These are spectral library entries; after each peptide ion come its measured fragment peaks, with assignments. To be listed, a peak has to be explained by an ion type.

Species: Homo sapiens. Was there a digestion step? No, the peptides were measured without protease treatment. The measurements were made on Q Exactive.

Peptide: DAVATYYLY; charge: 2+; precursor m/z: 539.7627
(136.076 100) imm Y;
(159.076 19) a2;
(182.081 77) y1;
(187.071 20) b2;
(265.119 9) int. TY;
(277.156 9) y2-H2O;
(286.140 18) b3;
(295.166 20) y2;
(299.138 11) int. YY-CO;
(318.146 14) int. ATY-H2O;
(327.135 8) int. YY;
(336.156 9) int. ATY;
(357.177 8) b4;
(428.184 9) int. TYY;
(440.215 27) b5-H2O;
(458.227 9) b5;
(499.221 7) int. ATYY;
(603.276 34) b6-H2O;
(766.341 14) b7-H2O
Conf.: 99%

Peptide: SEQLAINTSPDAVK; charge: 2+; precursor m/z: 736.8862
(129.102 24) y1-H2O;
(217.081 26) b2;
(345.141 44) b3;
(458.227 29) b4;
(529.298 41) y5;
(717.373 23) y7;
(831.422 80) y8;
(944.504 100) y9;
(1015.550 74) y10;
(1128.618 32) y11
Conf.: 99%

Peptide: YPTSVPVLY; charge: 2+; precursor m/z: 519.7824
(136.076 69) imm Y;
(169.134 9) int. VP-CO;
(182.081 100) y1;
(197.129 21) int. VP;
(261.124 6) b2;
(295.165 34) y2;
(310.212 17) int. PVL;
(362.169 9) b3;
(385.208 20) int. PTSV;
(431.191 14) b4-H2O;
(449.201 9) b4;
(473.277 9) y4-H2O;
(530.261 55) b5-H2O;
(548.271 66) b5;
(627.312 19) b6-H2O;
(645.323 18) b6;
(716.399 12) a7;
(726.385 27) b7-H2O;
(744.392 47) b7
Conf.: 95%

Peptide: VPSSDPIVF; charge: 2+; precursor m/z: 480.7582
(166.086 60) y1;
(169.133 6) a2;
(183.150 6) int. PI-CO;
(197.129 6) b2;
(211.144 10) int. PI;
(265.154 21) y2;
(310.212 13) int. PIV;
(387.151 49) int. PSSD;
(468.209 16) b5-H2O;
(484.205 9) int. PSSDP;
(486.219 54) b5;
(583.272 37) b6;
(597.286 20) int. PSSDPI;
(668.362 36) a7;
(678.352 6) b7-H2O;
(696.357 100) b7;
(767.432 4) a8;
(795.423 8) b8
Conf.: 98%